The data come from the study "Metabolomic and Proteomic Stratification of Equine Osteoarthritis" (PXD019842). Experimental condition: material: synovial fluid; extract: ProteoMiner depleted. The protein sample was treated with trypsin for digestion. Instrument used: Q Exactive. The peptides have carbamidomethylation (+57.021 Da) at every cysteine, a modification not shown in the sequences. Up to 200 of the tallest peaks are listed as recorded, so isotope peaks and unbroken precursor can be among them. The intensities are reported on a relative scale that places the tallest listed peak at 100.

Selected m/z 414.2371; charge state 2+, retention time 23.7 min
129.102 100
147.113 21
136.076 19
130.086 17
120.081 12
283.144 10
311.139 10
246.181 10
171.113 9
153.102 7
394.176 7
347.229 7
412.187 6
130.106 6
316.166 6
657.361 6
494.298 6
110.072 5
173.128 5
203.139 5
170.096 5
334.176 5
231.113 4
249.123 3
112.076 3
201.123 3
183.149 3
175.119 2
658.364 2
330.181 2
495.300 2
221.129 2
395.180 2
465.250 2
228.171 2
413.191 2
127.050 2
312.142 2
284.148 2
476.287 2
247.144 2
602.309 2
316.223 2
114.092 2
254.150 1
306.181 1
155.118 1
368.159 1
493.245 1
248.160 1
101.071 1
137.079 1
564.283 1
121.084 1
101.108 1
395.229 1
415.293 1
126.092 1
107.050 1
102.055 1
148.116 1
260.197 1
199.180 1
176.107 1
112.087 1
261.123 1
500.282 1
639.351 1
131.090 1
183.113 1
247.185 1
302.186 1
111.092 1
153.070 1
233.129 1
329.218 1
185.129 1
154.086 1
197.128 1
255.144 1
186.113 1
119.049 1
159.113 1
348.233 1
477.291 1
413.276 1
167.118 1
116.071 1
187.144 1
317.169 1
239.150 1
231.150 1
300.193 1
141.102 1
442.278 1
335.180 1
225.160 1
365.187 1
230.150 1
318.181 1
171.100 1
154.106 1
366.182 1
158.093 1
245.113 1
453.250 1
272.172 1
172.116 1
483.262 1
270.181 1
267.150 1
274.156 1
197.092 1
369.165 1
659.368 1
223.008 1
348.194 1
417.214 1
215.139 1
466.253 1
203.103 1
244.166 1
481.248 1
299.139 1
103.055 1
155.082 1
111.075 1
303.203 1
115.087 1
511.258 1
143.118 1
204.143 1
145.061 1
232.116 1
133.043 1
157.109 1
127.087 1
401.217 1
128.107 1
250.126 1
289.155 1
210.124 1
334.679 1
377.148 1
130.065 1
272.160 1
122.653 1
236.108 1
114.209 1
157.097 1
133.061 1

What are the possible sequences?
LGYFSLK 0.99

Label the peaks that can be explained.
immonium K 101.108
immonium F 120.081
immonium F isotope 121.084
y(1)-18 129.102
y(1)-17 130.086
y(1)-18 isotope 130.106
y(1)-17 isotope 131.090
immonium Y 136.076
immonium Y isotope 137.079
a(2) 143.118
y(1) 147.113
y(1) isotope 148.116
b(2)-18 153.102
b(2)-18 isotope 154.106
b(2) 171.113
b(2) isotope 172.116
y(2) 260.197
a(3) 306.181
b(3)-18 316.166
b(3)-18 isotope 317.169
y(3)-18 329.218
internal FSL-18 330.181
b(3) 334.176
b(3) isotope 335.180
y(3) 347.229
internal FSL 348.194
y(3) isotope 348.233
internal GYF 368.159
internal GYF isotope 369.165
a(4) 453.250
y(4)-18 476.287
y(4)-18 isotope 477.291
b(4) 481.248
y(4) 494.298
y(4) isotope 495.300
internal YFSL 511.258
y(5)-18 639.351
y(5) 657.361
y(5) isotope 658.364
y(5) 2nd isotope 659.368

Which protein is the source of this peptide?
Ubiquitin protein ligase E3 component n-recognin 4 (UBR4, A0A3Q2GTB7), residues 3481 to 3487.